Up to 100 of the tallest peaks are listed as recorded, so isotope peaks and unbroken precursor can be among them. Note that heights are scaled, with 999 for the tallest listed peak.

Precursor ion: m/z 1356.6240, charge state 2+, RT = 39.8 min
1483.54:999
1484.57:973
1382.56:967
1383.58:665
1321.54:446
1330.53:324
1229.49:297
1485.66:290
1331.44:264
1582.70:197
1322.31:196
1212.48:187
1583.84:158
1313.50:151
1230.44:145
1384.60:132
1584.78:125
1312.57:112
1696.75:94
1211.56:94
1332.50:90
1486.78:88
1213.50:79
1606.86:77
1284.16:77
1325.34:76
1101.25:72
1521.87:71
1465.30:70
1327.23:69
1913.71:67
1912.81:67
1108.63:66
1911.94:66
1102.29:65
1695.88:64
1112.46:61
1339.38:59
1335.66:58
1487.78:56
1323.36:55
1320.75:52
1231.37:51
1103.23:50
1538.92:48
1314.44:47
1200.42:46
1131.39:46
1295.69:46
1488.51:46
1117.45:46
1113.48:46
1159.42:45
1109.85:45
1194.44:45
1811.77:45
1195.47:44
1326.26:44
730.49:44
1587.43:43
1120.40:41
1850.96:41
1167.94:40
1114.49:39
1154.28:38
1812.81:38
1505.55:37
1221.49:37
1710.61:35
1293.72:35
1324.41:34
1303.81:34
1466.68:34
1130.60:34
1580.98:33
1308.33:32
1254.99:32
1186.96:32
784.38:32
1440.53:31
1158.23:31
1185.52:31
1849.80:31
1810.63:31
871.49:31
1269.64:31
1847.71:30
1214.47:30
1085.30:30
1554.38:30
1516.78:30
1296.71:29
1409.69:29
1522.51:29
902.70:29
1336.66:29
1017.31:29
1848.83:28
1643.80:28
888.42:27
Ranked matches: {"C(+57.02)YSLNYTDLVTPMC(+57.02)TYDLDVLR": "90%"}
Modifications: carbamidomethylation on C1 and carbamidomethylation on C14
Molecular formula: C118H182N28O39S3
Monoisotopic mass: 2711.2281 Da
Intensity explained: 58%
Cleavages seen: 6 of 21
Observed mass: 2711.233 Da
Order not shown by the fragments: C1-Y6, T7-D8, P12-Y16, D17-R22
Fragment assignments:
mz,ion
730.49,y6
1382.56,y11
1483.54,y12
1582.70,y13
1695.88,y14
1911.94,y16
1017.31,b8
1229.49,b10
1330.53,b11
1466.68,y12-17
1112.46,b9-18
1211.56,b10-18
1212.48,b10-17
1312.57,b11-18
1313.50,b11-17
1213.50,b10-17+i
1230.44,b10+i
1314.44,b11-17+i
1331.44,b11+i
1383.58,y11+i
1484.57,y12+i
1583.84,y13+i
1912.81,y16+i

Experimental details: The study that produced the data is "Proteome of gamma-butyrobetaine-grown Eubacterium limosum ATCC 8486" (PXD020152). Sample: Eubacterium limosum. Conditions of this sample: strain: ATCC 8486; genome: CP019962.1; material: cells; treatment: gamma-butyrobetaine as growth substrate; dose: 50 mM; medium: defined anaerobic low salt medium. Protein digestion was performed with trypsin. Instrument | Orbitrap Fusion. MS2 resolution: low (0.5 m/z tolerance).